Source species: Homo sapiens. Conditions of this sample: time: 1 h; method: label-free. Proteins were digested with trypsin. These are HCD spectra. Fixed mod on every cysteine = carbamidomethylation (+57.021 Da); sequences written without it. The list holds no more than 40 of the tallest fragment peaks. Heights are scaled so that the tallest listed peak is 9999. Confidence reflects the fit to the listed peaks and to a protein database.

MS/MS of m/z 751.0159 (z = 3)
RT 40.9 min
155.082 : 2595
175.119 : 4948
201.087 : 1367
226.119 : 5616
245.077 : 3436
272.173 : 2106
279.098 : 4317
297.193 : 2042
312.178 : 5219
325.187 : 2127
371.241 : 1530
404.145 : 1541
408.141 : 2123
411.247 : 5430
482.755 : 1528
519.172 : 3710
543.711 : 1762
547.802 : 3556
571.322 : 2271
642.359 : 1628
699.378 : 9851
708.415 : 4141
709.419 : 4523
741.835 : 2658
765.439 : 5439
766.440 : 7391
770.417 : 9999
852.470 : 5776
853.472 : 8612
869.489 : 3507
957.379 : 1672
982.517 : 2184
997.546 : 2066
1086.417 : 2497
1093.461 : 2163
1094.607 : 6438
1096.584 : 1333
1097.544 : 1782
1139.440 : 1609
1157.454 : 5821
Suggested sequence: EM(+15.99)AHGSQEAEAPGAVAGAAEVPR
Match probability: 99%
Could also be: none in contention
Elemental formula: C92H147N29O35S
Monoisotopic mass: 2250.0335 Da
Error: -3.4 ppm
Matched intensity: 51%
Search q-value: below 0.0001
Protein: NudC domain-containing protein 3 (NUDCD3, Q8IVD9)
Organism: Homo sapiens
Order taken from the database: E1-A9, G13-A14, A19-E20
Annotation:
155.082 : 2595 (internal-PG)
175.119 : 4948 (y1)
201.087 : 1367 (internal-EA)
226.119 : 5616 (internal-APG)
245.077 : 3436 (none)
272.173 : 2106 (y2)
279.098 : 4317 (none)
297.193 : 2042 (none)
312.178 : 5219 (none)
325.187 : 2127 (internal-PGAV)
371.241 : 1530 (y3)
404.145 : 1541 (none)
408.141 : 2123 (none)
411.247 : 5430 (none)
482.755 : 1528 (none)
519.172 : 3710 (none)
543.711 : 1762 (b10++)
547.802 : 3556 (y12++)
571.322 : 2271 (y5)
642.359 : 1628 (y6)
699.378 : 9851 (y7)
708.415 : 4141 (none)
709.419 : 4523 (none)
741.835 : 2658 (none)
765.439 : 5439 (none)
766.440 : 7391 (none)
770.417 : 9999 (y8)
852.470 : 5776 (none)
853.472 : 8612 (none)
869.489 : 3507 (y9)
957.379 : 1672 (b9)
982.517 : 2184 (none)
997.546 : 2066 (y11)
1086.417 : 2497 (b10)
1093.461 : 2163 (b11-CH4SO)
1094.607 : 6438 (y12)
1096.584 : 1333 (none)
1097.544 : 1782 (none)
1139.440 : 1609 (b11-H2O)
1157.454 : 5821 (b11)